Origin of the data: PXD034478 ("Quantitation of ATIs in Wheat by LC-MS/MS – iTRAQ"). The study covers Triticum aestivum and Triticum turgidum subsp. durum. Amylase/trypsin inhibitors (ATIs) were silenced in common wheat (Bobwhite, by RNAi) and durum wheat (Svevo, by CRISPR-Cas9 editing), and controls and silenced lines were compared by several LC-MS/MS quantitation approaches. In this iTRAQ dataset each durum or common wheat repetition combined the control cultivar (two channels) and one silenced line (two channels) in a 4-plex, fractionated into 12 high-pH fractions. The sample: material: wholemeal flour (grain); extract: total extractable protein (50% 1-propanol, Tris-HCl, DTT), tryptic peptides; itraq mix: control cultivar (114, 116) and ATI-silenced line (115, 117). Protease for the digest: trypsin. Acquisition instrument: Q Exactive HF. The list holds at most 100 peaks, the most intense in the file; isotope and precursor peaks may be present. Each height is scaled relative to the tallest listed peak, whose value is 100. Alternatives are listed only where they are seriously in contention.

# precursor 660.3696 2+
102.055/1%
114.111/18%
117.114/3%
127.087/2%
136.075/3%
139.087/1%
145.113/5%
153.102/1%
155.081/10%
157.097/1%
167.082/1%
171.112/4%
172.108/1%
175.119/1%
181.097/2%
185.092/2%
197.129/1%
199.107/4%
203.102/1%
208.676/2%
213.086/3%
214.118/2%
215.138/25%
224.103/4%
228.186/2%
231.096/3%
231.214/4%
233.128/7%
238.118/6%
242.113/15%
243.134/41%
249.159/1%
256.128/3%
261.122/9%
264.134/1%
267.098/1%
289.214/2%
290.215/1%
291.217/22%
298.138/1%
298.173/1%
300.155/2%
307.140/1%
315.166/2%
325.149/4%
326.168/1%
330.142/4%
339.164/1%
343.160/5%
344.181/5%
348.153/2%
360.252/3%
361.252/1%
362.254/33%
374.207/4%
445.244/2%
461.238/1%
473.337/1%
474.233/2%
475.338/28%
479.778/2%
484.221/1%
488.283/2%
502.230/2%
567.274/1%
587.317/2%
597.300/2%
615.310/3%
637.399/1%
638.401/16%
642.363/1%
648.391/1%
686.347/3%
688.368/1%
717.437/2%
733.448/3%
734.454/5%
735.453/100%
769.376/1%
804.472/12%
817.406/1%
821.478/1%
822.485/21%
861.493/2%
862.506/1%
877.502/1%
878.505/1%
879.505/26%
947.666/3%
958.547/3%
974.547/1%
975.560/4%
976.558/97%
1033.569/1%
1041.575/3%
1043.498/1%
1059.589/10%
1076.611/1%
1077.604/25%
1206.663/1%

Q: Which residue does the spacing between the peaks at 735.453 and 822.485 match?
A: The distance between the peaks is 87.032, which fits the residue mass of serine (S), 87.032.

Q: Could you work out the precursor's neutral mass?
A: Take the m/z, subtract 1.00728, multiply what remains by 2, and you get 1318.725 Da.

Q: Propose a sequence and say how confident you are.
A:
1) IETPGSPYLAK[+144.1021], probability 0.99

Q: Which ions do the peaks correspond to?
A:
* 291.217 = y1
* 362.254 = y2
* 475.338 = y3
* 638.401 = y4
* 735.453 = y5
* 822.485 = y6
* 879.505 = y7
* 976.558 = y8
* 1077.604 = y9
* 1206.663 = y10
* 243.134 = b2
* 344.181 = b3
* 804.472 = y6-H2O
* 861.493 = y7-H2O
* 958.547 = y8-H2O
* 479.778 = y8-H2O++
* 1059.589 = y9-H2O
* 326.168 = b3-H2O
* 567.274 = b6-H2O
* 215.138 = a2
* 127.087 = int(PG-CO)
* 155.081 = int(PG)
* 157.097 = int(SP-CO)
* 167.082 = int(SP-H2O)
* 171.112 = int(TP-CO)
* 181.097 = int(TP-H2O)
* 185.092 = int(SP)
* 199.107 = int(TP)
* 203.102 = int(ET-CO)
* 213.086 = int(ET-H2O)
* 224.103 = int(PGS-H2O)
* 231.096 = int(ET)
* 233.128 = int(PY-CO)
* 238.118 = int(TPG-H2O)
* 242.113 = int(PGS)
* 256.128 = int(TPG)
* 261.122 = int(PY)
* 330.142 = int(SPY-H2O)
* 339.164 = int(PGSP)
* 343.160 = int(TPGS)
* 348.153 = int(SPY)
* 374.207 = int(PYL)
* 445.244 = int(PYLA)
* 461.238 = int(SPYL)
* 502.230 = int(PGSPY)
* 615.310 = int(PGSPYL)
* 102.055 = imm(E)
* 136.075 = imm(Y)
* 114.111 = reporter ion
* 117.114 = reporter ion

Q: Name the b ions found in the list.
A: b2 and b3.

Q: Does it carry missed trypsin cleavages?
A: Zero missed sites.

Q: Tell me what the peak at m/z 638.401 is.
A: The ion y4 accounts for m/z 638.401: the last 4 residues (YLAK), charge 1+.